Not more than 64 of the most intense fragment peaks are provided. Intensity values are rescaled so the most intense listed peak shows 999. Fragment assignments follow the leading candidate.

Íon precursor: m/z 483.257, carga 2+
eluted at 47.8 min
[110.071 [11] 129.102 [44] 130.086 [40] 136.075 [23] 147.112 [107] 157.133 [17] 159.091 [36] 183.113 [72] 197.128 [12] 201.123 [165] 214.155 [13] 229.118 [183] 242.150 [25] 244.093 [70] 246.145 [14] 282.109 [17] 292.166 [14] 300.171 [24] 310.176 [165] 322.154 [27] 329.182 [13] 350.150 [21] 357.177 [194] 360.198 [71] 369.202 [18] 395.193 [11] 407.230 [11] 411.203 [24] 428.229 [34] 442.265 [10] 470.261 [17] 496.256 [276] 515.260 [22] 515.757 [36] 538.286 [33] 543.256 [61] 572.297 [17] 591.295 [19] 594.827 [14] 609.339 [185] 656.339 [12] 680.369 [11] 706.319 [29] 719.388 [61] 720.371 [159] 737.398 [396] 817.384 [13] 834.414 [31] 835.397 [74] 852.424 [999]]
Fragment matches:
| m/z | ion |
|---|---|
| 147.112 | y1 +K |
| 310.176 | y2 +Y |
| 496.256 | y3 +W |
| 609.339 | y4 +I |
| 737.398 | y5 +Q |
| 369.202 | y5++ |
| 852.424 | y6 +D |
| 229.118 | b2 +ID |
| 357.177 | b3 +Q |
| 470.261 | b4 +I |
| 656.339 | b5 +W |
| 129.102 | y1-H2O |
| 130.086 | y1-NH3 |
| 292.166 | y2-H2O |
| 720.371 | y5-NH3 |
| 834.414 | y6-H2O |
| 835.397 | y6-NH3 |
| 201.123 | a2 |
| 329.182 | a3 |
| 442.265 | a4 |
| 214.155 | internal QI-CO |
| 242.150 | internal QI |
| 244.093 | internal DQ |
| 300.171 | internal IW |
| 322.154 | internal WY-CO |
| 350.150 | internal WY |
| 428.229 | internal QIW |
| 543.256 | internal DQIW |
| 591.295 | internal QIWY |
| 136.075 | Imm-Y |
| 159.091 | Imm-W |
Ranking:
  IDQIWYK, 0.99
Calculated mass: 964.5018 Da
Share of listed intensity explained: 87%
Residues the ladder does not order: none

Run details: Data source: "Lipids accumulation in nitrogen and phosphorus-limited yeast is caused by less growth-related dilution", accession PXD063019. Species in the dataset: Yarrowia lipolytica and Rhodotorula toruloides. Sample details: strain: IFO0880; material: cells; method: label-free data-dependent acquisition, Orbitrap Fusion Lumos. The protease used was trypsin. The data were collected using HCD fragmentation.